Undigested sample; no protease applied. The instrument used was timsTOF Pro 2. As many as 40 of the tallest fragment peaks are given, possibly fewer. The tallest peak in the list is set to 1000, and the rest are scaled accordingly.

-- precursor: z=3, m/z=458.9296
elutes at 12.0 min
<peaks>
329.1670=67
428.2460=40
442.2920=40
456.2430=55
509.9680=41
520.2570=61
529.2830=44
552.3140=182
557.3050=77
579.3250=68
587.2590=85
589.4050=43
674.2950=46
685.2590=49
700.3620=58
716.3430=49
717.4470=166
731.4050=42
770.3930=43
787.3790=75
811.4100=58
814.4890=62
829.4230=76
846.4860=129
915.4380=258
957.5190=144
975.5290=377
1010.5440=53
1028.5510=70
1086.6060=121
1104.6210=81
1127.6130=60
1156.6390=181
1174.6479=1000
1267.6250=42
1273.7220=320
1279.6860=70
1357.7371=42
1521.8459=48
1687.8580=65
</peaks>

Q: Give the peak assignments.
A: 717.45 [y6]; 846.49 [y7]; 975.53 [y8]; 552.31 [y9^2+]; 1174.65 [y10]; 1273.72 [y11]; 529.28 [b5]; 787.38 [b7]; 957.52 [y8-H2O]; 1086.61 [y9-NH3]; 1156.64 [y10-H2O]; 579.33 [y10-NH3^2+]; 428.25 [internal VAKE]; 442.29 [internal SLKL]

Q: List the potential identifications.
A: TVAKEEESLKLK
How sure: 0.99
Alternatives: n/a

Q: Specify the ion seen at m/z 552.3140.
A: The peak at m/z 552.3140 belongs to y9^2+, i.e. the last 9 residues (KEEESLKLK), charge 2+.

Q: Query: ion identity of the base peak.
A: m/z 1174.6479, ion y10, the last 10 residues (AKEEESLKLK), charge 1+.

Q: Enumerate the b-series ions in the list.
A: b5 and b7.